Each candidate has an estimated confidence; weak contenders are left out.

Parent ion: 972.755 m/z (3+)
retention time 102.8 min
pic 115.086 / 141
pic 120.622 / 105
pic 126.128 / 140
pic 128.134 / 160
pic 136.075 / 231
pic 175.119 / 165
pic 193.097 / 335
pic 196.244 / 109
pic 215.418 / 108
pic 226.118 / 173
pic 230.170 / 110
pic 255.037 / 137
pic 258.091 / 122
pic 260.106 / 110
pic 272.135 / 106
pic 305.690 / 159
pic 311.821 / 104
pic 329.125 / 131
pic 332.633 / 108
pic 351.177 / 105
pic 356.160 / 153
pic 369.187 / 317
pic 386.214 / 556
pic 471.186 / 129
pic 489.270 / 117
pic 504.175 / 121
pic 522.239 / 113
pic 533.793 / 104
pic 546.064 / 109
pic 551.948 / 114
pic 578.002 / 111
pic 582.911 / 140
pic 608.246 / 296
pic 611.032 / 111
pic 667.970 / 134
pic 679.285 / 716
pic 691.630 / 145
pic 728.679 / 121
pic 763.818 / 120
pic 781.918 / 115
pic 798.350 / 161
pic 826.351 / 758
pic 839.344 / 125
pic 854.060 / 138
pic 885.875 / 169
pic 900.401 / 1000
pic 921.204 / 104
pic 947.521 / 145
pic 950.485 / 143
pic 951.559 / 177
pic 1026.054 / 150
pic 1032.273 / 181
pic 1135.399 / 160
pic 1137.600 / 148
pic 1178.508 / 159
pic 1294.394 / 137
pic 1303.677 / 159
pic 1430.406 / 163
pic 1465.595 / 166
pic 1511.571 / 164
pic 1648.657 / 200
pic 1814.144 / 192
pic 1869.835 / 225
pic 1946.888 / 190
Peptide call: [Carbamidomethyl]-YYSHAFPQASELQC[Carbamidomethyl]NYPC[Carbamidomethyl]AGEPNR, tentative
Observed mass: 2915.243 Da
Annotation: 136.075 = imm. Y | 175.119 = y1 | 193.097 = a1 | 226.118 = int. PQ | 258.091 = int. PC[Carbamidomethyl] | 272.135 = y2-NH3 | 329.125 = int. PC[Carbamidomethyl]A | 356.160 = a2 | 369.187 = y3-NH3 | 386.214 = y3 | 471.186 = b3 | 608.246 = b4 | 679.285 = b5 | 826.351 = b6 | 900.401 = y8 | 1465.595 = y12

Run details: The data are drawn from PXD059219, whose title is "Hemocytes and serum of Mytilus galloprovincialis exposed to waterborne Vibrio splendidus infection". The origin of the sample is Mytilus galloprovincialis. Mediterranean mussels were challenged with waterborne Vibrio splendidus for 24 hours and hemolymph proteomes were compared with unchallenged controls. Hemocytes and serum were analysed separately, each as a TMT 10-plex of 5 control and 5 infected pools, fractionated into 8 high-pH fractions. Recorded for this sample: run type: fraction series; material: hemocytes; tmt mix: 5 control and 5 Vibrio splendidus infected pools; fraction: high pH fraction 2. Protease: trypsin. Measurements were performed with LTQ Orbitrap Elite as the instrument.